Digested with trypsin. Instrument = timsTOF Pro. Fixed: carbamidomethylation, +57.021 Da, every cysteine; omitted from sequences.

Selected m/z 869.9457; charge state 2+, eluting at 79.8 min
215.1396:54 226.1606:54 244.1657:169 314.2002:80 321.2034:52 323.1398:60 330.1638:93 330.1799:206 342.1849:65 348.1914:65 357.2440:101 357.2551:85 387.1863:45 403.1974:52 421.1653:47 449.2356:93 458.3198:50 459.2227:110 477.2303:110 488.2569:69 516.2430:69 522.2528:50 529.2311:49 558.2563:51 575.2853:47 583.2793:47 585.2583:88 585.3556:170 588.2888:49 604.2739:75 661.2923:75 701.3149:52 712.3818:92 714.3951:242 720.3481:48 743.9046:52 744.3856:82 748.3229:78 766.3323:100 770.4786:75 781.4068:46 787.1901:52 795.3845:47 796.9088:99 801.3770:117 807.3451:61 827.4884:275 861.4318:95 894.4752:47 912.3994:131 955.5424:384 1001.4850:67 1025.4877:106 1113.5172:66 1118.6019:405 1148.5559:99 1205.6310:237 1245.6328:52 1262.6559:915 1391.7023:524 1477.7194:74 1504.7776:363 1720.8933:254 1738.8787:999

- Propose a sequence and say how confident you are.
  FSIEGSYQLEEVLPK
P(correct): 99%
Competing matches: none

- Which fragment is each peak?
  1738.88,p
1262.66,y11
1391.70,y12
1118.60,y9
955.54,y8
1504.78,y13
827.49,y7
714.40,y6
1205.63,y10
330.18,b3-H2O
585.36,y5
244.17,y2
912.40,b8
477.23,b4
459.22,b4-H2O
1025.49,b9
357.24,y3
766.33,b7-H2O
861.43,p-NH3^2
330.16,SIE internal
449.24,a4
744.39,y13-NH3^2
1477.72,b13-H2O
516.24,b5-H2O
348.19,b3
1245.63,y11-NH3
387.19,SIEG internal

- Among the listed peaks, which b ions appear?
  b3, b4, b8 and b9.